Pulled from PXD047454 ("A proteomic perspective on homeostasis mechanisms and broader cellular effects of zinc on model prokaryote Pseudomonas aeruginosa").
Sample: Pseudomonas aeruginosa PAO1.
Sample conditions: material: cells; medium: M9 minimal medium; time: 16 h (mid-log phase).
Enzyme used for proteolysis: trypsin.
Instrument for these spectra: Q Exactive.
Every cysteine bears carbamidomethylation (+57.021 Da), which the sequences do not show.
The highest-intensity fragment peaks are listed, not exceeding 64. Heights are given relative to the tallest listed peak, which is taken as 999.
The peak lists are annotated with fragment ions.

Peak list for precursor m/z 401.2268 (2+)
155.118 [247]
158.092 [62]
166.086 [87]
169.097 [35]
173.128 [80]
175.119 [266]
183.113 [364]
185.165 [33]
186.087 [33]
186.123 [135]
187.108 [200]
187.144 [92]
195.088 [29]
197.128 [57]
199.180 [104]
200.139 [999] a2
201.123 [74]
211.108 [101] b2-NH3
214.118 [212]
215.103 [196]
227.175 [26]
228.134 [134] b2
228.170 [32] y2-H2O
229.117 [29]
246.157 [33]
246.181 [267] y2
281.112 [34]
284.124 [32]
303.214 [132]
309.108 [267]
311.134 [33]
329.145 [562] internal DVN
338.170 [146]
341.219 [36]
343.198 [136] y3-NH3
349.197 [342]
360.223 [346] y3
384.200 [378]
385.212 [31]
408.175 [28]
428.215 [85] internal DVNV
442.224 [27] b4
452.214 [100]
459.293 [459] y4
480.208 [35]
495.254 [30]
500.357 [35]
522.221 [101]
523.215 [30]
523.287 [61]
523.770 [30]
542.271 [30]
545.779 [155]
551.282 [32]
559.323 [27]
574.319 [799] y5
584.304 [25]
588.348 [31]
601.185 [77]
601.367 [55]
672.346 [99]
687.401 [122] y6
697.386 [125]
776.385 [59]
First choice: NLDVNVK, probability 99%
Chemical formula: C34H60N10O12 | Monoisotopic mass: 800.4392 Da | Precursor error: -0.2 ppm | Share of listed intensity explained: 45% | Bonds covered: 5 of 6 | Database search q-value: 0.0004 | Species: Pseudomonas aeruginosa